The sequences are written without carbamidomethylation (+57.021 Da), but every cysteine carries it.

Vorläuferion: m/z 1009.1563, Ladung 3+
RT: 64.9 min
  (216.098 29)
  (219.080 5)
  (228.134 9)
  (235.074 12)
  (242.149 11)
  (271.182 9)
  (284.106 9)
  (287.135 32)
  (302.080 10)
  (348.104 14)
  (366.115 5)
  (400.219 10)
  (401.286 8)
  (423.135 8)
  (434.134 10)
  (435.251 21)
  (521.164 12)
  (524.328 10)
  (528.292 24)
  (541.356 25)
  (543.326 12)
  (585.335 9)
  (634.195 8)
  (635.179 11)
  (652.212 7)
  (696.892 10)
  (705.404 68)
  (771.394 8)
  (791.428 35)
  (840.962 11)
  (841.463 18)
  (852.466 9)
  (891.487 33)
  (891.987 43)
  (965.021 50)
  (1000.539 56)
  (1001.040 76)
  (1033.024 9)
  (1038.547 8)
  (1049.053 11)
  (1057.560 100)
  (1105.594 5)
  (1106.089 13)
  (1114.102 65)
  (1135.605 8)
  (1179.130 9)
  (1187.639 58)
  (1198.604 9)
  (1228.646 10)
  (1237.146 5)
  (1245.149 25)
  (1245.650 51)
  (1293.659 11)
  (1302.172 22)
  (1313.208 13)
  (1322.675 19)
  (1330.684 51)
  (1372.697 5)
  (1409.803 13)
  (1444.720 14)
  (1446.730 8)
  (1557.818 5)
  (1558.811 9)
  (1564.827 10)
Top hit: MSM(ox)GNDFLNAFTVGDQLLWGAAEPLRR
Match probability: 55%
Close rivals: M(ox)SMGNDFLNAFTVGDQLLWGAAEPLRR [45%]
Positional isomers that this scan does not fully resolve.
From protein: Aspartate-semialdehyde dehydrogenase (asd, B6EIH6) | Protein positions: 335-361 | Species: Aliivibrio salmonicida
Peak identities under the best match: 541.356 -> y4; 271.182 -> y4++; 435.251 -> y8++; 528.292 -> y9++; 1409.803 -> y12; 705.404 -> y12++; 791.428 -> y14++; 840.962 -> y15++; 891.487 -> y16++; 965.021 -> y17++; 1000.539 -> y18++; 1057.560 -> y19++; 1114.102 -> y20++; 1187.639 -> y21++; 1245.149 -> y22++; 1302.172 -> y23++; 1330.684 -> y24++; 219.080 -> b2; 366.115 -> b3; 423.135 -> b4; 652.212 -> b6; 524.328 -> y4-NH3; 852.466 -> y8-NH3; 1038.547 -> y9-NH3; 696.892 -> y12-NH3++; 1564.827 -> y14-NH3; 1049.053 -> y19-NH3++; 1105.594 -> y20-NH3++; 1179.130 -> y21-NH3++; 1293.659 -> y23-NH3++; 348.104 -> b3-H2O; 634.195 -> b6-H2O; 635.179 -> b6-NH3; 228.134 -> int. LN; 235.074 -> int. SM(ox); 242.149 -> int. QL; 434.134 -> int. M(ox)GND; 841.463 -> y15++ iso1; 891.987 -> y16++ iso1; 1001.040 -> y18++ iso1; 1245.650 -> y22++ iso1

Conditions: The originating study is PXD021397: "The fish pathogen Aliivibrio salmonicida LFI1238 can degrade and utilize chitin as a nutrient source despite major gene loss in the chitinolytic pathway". The biological material was derived from Aliivibrio salmonicida LFI1238. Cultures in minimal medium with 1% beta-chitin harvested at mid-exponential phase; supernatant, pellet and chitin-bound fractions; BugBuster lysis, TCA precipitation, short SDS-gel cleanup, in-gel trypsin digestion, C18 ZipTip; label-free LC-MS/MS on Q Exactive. Recorded for this sample: strain: LFI1238; medium: minimal medium with 1% beta-chitin as sole carbon source; time: mid-exponential phase. Protein cleavage by trypsin. Mass spectrometer Q Exactive, fragmentation HCD.